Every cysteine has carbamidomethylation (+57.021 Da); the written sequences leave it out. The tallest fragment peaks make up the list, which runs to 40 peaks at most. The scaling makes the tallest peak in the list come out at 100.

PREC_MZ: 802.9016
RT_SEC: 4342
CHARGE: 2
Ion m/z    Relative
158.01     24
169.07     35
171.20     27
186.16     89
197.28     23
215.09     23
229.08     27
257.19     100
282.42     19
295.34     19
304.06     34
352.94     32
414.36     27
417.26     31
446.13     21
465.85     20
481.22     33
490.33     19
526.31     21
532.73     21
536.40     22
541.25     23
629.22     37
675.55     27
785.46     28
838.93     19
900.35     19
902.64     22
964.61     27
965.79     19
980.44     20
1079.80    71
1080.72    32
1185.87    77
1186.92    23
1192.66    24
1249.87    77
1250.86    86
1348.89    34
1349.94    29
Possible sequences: {"NAAVGLDSEM(+15.99)ALLER": 0.99}
Calculated mass: 1603.7876 Da | Share of listed intensity explained: 50% | Backbone bonds with an ion: 8 of 14 | Order taken from the database: N1-A2, S8-L12, E14-R15
Matched peaks:
257.19 → b(3)
186.16 → b(2)
1249.87 → y(11)
1079.80 → y(9)
169.07 → b(2)-NH3
1348.89 → y(12)
304.06 → y(2)
1080.72 → y(9) iso1
417.26 → y(3)
1349.94 → y(12) iso1
229.08 → a(3)
964.61 → y(8)
1192.66 → y(10)
158.01 → a(2) or y(1)-NH3
526.31 → b(6)
965.79 → y(8) iso1

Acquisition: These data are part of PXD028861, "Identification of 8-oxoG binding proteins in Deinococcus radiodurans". Derived from Deinococcus radiodurans R1 = ATCC 13939 = DSM 20539. Sample details: strain: R1 (ATCC 13939); material: whole-cell lysate; genotype: wild type; treatment: 8-oxoG-modified RNA bait; medium: TGY; time: harvested at OD600 0.8; extract: RNA affinity pull-down eluate. Proteolysis: trypsin. Acquired with HCD fragmentation. Low-resolution MS/MS; allow 0.5 m/z on fragment masses.